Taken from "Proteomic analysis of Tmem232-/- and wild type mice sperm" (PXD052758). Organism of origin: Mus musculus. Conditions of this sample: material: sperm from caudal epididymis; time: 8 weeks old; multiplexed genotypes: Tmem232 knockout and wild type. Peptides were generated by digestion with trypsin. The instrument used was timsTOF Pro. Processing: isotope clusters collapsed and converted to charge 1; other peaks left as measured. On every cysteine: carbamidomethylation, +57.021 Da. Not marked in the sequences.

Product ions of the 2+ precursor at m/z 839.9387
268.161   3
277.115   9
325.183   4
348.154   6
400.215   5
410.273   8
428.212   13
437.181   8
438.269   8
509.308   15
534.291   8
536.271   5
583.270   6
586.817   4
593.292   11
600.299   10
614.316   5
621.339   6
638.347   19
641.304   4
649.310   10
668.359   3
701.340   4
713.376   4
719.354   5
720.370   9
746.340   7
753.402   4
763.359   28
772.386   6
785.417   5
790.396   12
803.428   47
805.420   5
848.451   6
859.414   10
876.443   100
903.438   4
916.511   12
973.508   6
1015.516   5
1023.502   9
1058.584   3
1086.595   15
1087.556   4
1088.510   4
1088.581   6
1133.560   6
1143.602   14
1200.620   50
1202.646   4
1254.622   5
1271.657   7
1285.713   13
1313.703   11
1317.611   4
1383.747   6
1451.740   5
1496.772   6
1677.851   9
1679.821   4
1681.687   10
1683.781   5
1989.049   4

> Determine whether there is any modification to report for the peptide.
No, nothing to report.

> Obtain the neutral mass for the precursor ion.
By the relation M = (m/z − 1.00728) × 2, M is 1677.863 Da.

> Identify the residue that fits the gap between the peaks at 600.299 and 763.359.
Spacing 163.060 -> tyrosine (Y), residue mass 163.063.

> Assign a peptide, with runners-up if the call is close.
NLDKEYLPIGGLAEF - 0.99

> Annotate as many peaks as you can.
| m/z | ion |
|---|---|
| 536.271 | y5 |
| 593.292 | y6 |
| 803.428 | y8 |
| 916.511 | y9 |
| 1451.740 | y13 |
| 600.299 | b5 |
| 763.359 | b6 |
| 876.443 | b7 |
| 1143.602 | b10 |
| 1200.620 | b11 |
| 1313.703 | b12 |
| 277.115 | y2-H2O |
| 348.154 | y3-H2O |
| 785.417 | y8-H2O |
| 583.270 | b5-NH3 |
| 746.340 | b6-NH3 |
| 859.414 | b7-NH3 |
| 1496.772 | b14-NH3 |
| 848.451 | a7 |
| 1285.713 | a12 |
| 325.183 | internal PIGG |
| 438.269 | internal PIGGL |
| 509.308 | internal PIGGLA |
| 534.291 | internal KEYL |

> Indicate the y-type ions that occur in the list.
y5, y6, y8, y9 and y13.

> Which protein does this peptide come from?
Aspartate aminotransferase, mitochondrial (Got2, P05202), residues 91 to 105.

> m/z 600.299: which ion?
That peak, m/z 600.299, is b5: the first 5 residues (NLDKE), charge 1+.